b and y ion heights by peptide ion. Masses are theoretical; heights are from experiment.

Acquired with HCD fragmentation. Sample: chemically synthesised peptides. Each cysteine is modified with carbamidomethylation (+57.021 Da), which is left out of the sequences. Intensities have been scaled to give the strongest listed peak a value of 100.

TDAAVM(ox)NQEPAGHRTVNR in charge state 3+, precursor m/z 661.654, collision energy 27
175.119 1 y1
217.082 22 b2
288.119 29 b3
323.193 1 y5^2
359.156 23 b4
420.233 3 y7^2
455.752 1 y8^2
458.225 8 b5
504.278 28 y9^2
568.800 15 y10^2
605.260 2 b6
632.829 14 y11^2
689.850 48 y12^2
763.368 100 y13^2
812.902 53 y14^2
848.421 26 y15^2
883.939 26 y16^2
941.453 6 y17^2

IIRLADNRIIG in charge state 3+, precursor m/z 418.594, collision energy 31
189.123 4 y2
192.142 1 b3^2
227.175 3 b2
383.277 4 b3
458.309 2 y4
476.788 100 b8^2
496.361 2 b4
514.304 32 y9^2
533.330 25 b9^2
567.398 2 b5
570.846 94 y10^2
572.352 17 y5
589.872 2 b10^2
682.425 8 b6
687.378 6 y6
758.416 2 y7
871.500 2 y8

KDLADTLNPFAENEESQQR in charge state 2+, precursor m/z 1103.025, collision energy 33
175.119 11 y1
244.129 9 b2
303.178 5 y2
357.213 9 b3
428.250 8 b4
431.236 3 y3
518.268 16 y4
543.277 21 b5
644.325 9 b6
647.311 9 y5
667.802 2 y11^2
757.409 23 b7
776.353 4 y6
871.452 28 b8
890.396 17 y7
968.505 1 b9
1019.439 16 y8
1090.476 20 y9
1115.573 3 b10
1186.610 4 b11
1237.544 11 y10
1334.597 100 y11
1448.640 31 y12
1561.724 8 y13
1662.772 6 y14
1777.799 1 y15

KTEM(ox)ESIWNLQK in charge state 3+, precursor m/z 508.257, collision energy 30
147.113 15 y1
230.150 3 b2
253.618 1 b4^2
275.171 12 y2
318.139 6 b5^2
344.692 6 y5^2
359.193 5 b3
361.655 9 b6^2
388.255 16 y3
401.235 2 y6^2
502.298 37 y4
506.228 13 b4
511.237 1 b8^2
635.271 21 b5
688.378 100 y5
722.303 41 b6
801.462 22 y6
835.387 21 b7
888.494 5 y7
1021.466 1 b8
1135.509 3 b9

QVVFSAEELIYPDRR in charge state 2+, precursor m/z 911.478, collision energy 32
175.119 41 y1
228.134 36 b2
327.203 27 b3
331.220 100 y2
543.300 14 y4
706.363 9 y5
748.381 9 y12^2
797.915 14 y13^2
847.449 9 y14^2
890.425 9 b8
932.531 5 y7
1003.509 9 b9
1116.594 5 b10
1495.754 5 y12

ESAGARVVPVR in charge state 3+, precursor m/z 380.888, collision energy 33
175.119 76 y1
186.124 10 y3^2
217.082 3 b2
274.187 9 y2
363.243 4 y6^2
371.240 94 y3
398.761 13 y7^2
427.272 100 y8^2
462.791 65 y9^2
470.309 17 y4
506.307 33 y10^2
569.377 18 y5

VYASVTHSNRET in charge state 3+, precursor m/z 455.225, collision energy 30
120.066 4 y1
263.139 17 b2
334.176 1 b3
372.175 28 y6^2
405.209 1 y3
422.699 33 y7^2
472.233 14 y8^2
515.749 40 y9^2
519.252 9 y4
551.268 100 y10^2
606.284 43 y5
632.799 54 y11^2
743.343 36 y6
844.391 38 y7
943.459 6 y8
1030.491 7 y9
1101.528 1 y10

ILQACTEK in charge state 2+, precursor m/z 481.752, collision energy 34
147.113 13 y1
227.175 30 b2
269.121 2 y4^2
276.155 12 y2
355.234 4 b3
368.668 2 y6^2
377.203 26 y3
425.210 5 y7^2
537.234 34 y4
608.271 75 y5
736.329 100 y6
849.413 64 y7

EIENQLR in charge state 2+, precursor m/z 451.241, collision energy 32
175.119 50 y1
243.134 11 b2
288.203 23 y2
416.262 18 y3
530.305 99 y4
659.347 100 y5
772.431 3 y6

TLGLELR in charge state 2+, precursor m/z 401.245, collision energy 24
175.119 1 y1
215.139 27 b2
272.160 4 b3
288.203 5 y2
350.721 5 y6^2
417.246 5 y3
530.330 4 y4
587.351 100 y5
700.435 3 y6